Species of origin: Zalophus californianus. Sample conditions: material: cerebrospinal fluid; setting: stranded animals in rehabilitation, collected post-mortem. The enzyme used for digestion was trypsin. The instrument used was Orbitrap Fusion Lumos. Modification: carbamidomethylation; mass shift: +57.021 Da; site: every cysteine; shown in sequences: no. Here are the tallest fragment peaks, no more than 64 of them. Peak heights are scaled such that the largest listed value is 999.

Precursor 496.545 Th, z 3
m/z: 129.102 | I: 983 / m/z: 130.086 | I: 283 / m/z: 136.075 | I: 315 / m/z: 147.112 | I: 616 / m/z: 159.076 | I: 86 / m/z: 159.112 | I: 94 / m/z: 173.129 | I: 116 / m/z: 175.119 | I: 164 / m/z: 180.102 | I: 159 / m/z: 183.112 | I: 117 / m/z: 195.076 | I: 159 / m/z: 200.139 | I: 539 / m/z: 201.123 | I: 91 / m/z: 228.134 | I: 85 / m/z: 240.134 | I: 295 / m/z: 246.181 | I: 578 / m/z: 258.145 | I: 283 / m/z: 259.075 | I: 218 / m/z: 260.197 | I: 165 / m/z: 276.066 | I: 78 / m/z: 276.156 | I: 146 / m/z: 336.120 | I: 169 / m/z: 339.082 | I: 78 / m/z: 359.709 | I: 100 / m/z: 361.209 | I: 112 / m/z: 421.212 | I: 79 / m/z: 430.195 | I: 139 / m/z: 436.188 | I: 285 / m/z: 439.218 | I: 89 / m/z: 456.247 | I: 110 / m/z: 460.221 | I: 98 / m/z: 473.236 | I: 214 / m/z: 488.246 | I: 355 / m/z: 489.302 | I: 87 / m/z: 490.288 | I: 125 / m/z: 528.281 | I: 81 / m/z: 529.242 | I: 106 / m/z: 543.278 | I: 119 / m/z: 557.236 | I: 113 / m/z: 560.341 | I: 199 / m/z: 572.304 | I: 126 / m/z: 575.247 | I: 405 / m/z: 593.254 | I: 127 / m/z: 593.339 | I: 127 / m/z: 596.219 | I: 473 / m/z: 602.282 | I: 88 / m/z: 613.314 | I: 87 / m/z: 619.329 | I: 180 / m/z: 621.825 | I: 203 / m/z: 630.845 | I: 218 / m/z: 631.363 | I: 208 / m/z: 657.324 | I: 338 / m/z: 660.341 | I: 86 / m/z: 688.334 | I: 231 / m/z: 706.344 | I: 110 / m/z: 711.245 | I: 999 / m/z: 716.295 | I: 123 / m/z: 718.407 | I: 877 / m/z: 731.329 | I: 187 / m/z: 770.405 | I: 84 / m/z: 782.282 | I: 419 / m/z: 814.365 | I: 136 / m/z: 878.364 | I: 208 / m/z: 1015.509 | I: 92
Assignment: EKYGDLADCCEK - confident
Matched intensity: 44%
Backbone bonds with an ion: 9 of 11
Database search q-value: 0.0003
Source protein: Albumin (ALB, A0A6J2DJK1)
Protein positions: 106-117
Taxon: Zalophus californianus
Neutral mass: 1486.613 Da
Assigned peaks: 129.102 is y1-18, 130.086 is y1-17, 136.075 is Y immonium, 147.112 is y1, 240.134 is b2-18, 258.145 is b2, 276.156 is y2, 336.120 is internal YGD, 421.212 is b3, 436.188 is y3, 460.221 is b4-18, 575.247 is b5-18, 593.254 is b5, 596.219 is y4, 688.334 is b6-18, 706.344 is b6, 711.245 is y5, 782.282 is y6